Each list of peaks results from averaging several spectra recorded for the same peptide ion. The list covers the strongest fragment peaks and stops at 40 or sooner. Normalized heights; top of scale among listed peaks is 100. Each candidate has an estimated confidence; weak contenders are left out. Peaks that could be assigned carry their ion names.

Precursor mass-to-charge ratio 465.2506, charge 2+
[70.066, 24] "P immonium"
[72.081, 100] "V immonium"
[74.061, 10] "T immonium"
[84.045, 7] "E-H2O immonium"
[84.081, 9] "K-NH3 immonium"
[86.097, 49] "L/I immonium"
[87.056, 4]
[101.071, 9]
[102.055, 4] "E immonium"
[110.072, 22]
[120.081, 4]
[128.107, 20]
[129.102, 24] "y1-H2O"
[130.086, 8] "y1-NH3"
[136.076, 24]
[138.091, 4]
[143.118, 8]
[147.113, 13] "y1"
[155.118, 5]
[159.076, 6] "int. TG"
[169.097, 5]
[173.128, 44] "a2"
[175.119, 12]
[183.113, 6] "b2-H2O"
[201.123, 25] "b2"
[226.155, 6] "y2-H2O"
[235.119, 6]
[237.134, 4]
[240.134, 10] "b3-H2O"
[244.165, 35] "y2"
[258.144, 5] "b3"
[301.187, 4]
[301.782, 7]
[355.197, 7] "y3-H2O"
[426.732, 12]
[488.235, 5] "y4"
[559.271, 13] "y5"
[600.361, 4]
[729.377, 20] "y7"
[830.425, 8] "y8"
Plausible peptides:
1. VTGLADEPK, high, 99%
Molecular formula: C40H68N10O15; Theoretical neutral mass: 928.4866 Da; Organism: Escherichia coli; Order not fixed by the main ion series: D6-E7

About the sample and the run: The biological source of the sample is Escherichia coli. Fragmentation mode: HCD.